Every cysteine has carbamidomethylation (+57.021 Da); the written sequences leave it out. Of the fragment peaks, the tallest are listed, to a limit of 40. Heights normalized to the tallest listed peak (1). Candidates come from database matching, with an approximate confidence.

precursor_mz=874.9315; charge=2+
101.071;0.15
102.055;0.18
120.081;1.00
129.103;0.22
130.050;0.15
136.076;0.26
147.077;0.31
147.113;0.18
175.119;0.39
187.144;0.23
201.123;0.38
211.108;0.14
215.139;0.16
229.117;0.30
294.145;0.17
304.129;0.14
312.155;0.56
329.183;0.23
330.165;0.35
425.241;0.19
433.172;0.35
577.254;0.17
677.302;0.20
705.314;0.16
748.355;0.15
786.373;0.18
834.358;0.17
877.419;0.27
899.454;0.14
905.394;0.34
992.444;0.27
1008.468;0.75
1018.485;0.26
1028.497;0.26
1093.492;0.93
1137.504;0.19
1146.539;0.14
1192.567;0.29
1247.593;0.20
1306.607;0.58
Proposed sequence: EVTINVTDSIQQMDR
Conf.: secure, 99%
Modifications: none; Calculated monoisotopic mass: 1747.8411 Da; Share of listed intensity explained: 50%; Cleavages seen: 9 of 14; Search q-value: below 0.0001; Protein: Brain and acute leukemia cytoplasmic protein (BAALC, Q8WXS3); Position in protein: 121-135
Peaks accounted for:
101.071;0.15 "imm(Q)"
102.055;0.18 "a1"
120.081;1.00 "?"
129.103;0.22 "?"
130.050;0.15 "?"
136.076;0.26 "?"
147.077;0.31 "?"
147.113;0.18 "?"
175.119;0.39 "y1"
187.144;0.23 "int TI-CO"
201.123;0.38 "a2"
211.108;0.14 "b2-H2O"
215.139;0.16 "int TI"
229.117;0.30 "b2"
294.145;0.17 "?"
304.129;0.14 "?"
312.155;0.56 "b3-H2O"
329.183;0.23 "int TIN"
330.165;0.35 "b3"
425.241;0.19 "b4-H2O"
433.172;0.35 "?"
577.254;0.17 "?"
677.302;0.20 "y5"
705.314;0.16 "?"
748.355;0.15 "?"
786.373;0.18 "?"
834.358;0.17 "?"
877.419;0.27 "y7"
899.454;0.14 "?"
905.394;0.34 "?"
992.444;0.27 "y8"
1008.468;0.75 "?"
1018.485;0.26 "?"
1028.497;0.26 "?"
1093.492;0.93 "y9"
1137.504;0.19 "?"
1146.539;0.14 "?"
1192.567;0.29 "y10"
1247.593;0.20 "?"
1306.607;0.58 "y11"

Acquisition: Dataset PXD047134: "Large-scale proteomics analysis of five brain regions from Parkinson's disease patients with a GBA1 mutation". Source species: Homo sapiens. Experimental condition: material: brain tissue; clinical group: idiopathic Parkinson's disease. Digest: trypsin. The mass spectrometer used was Q Exactive HF, with HCD as the fragmentation method.